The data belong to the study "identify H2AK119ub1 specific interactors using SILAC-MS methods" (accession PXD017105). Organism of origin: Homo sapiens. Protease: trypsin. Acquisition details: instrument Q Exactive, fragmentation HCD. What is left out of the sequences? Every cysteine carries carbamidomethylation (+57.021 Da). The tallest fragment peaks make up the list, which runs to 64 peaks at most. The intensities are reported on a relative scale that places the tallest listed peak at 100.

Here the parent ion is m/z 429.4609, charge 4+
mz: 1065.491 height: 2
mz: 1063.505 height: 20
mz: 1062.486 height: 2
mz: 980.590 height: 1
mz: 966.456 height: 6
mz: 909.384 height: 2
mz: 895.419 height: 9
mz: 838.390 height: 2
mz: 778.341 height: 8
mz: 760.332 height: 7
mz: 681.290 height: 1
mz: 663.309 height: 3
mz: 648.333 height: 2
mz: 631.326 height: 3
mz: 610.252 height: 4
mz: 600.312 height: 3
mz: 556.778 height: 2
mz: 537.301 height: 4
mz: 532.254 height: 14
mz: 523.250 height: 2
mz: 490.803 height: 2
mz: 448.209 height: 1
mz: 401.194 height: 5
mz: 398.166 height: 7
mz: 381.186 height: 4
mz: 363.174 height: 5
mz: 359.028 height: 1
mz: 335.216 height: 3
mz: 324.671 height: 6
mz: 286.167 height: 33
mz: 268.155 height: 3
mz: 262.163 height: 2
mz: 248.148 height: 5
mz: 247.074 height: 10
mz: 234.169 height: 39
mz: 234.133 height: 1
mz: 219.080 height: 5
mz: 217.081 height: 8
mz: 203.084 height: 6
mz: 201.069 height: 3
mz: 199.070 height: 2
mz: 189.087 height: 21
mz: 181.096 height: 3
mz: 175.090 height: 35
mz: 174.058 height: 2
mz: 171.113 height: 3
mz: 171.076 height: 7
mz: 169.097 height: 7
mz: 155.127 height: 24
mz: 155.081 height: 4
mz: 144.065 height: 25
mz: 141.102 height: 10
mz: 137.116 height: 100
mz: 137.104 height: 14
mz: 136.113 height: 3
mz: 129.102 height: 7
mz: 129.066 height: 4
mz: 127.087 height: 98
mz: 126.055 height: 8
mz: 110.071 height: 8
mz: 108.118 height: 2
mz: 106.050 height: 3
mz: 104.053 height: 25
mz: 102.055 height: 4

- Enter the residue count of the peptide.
  It contains 16 residues.

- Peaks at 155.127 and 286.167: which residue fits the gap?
  The gap amounts to 131.040; the matching residue is methionine (M) at residue mass 131.040.

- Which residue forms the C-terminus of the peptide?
  That is lysine (K).

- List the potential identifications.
  AMDTPK[Label:13C(6)15N(2)]PAGGDEK[Label:13C(6)15N(2)]DMK[Label:13C(6)15N(2)], probability 0.99

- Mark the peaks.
  102.055,imm(E)
104.053,imm(M)
137.116,y1-H2O
155.127,y1
175.090,a2
203.084,b2
268.155,y2-H2O
286.167,y2
324.671,y5-H2O^2
335.216,int(TPK[Label:13C(6)15N(2)])
363.174,int(DEK[Label:13C(6)15N(2)]-H2O)
381.186,int(DEK[Label:13C(6)15N(2)])
398.166,int(PAGGD)
401.194,y3
448.209,y8^2
523.250,y10-H2O^2
532.254,y10^2
537.301,y4
600.312,y11^2
648.333,y5-H2O
838.390,y7
895.419,y8
966.456,y9
1063.505,y10

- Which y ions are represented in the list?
  y1, y2, y3, y4, y7, y8, y9, y10 and y11.

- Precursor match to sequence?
  The calculated value is m/z 429.4605, and the resulting error is +1.0 ppm.

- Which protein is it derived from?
  Proliferation marker protein Ki-67 (MKI67, P46013), residues 2265 to 2280.